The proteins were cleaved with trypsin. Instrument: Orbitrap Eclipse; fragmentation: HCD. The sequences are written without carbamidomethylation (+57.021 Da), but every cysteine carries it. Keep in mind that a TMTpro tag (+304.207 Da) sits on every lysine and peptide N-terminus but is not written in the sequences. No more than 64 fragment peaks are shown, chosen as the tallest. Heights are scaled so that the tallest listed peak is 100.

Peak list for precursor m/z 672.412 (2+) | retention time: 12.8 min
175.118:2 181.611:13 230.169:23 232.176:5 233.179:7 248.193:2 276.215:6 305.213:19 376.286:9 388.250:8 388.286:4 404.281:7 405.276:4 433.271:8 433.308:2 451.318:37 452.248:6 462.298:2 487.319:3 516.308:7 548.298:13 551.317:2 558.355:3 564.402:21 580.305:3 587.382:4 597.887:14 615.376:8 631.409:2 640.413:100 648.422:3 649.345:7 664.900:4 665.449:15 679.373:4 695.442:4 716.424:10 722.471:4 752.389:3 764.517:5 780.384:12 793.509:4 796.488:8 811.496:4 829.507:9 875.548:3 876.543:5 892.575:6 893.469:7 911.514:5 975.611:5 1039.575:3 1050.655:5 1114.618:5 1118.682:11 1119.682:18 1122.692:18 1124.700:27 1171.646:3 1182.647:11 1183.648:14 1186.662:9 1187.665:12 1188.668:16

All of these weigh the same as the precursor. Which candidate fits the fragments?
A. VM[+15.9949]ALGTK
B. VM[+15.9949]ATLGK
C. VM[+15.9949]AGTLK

Best fit: C
Series b and y, matched ions: 5 for A, 5 for B and 8 for C.

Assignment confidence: confident
Assignments: y1 451.32; y2 564.40; y3 665.45; y4 722.47; y5 793.51; b1 404.28; b2 551.32; b4 679.37; y1-H2O 433.31; y3-NH3 648.42; y5-H2O^2 388.25; y6-CH4SO 876.54; b2-CH4SO 487.32; b3-CH4SO 558.36; b4-CH4SO 615.38; b5-CH4SO 716.42; b6-CH4SO 829.51; a1 376.29; precursor-CH4SO^2 640.41; tag ion 305.21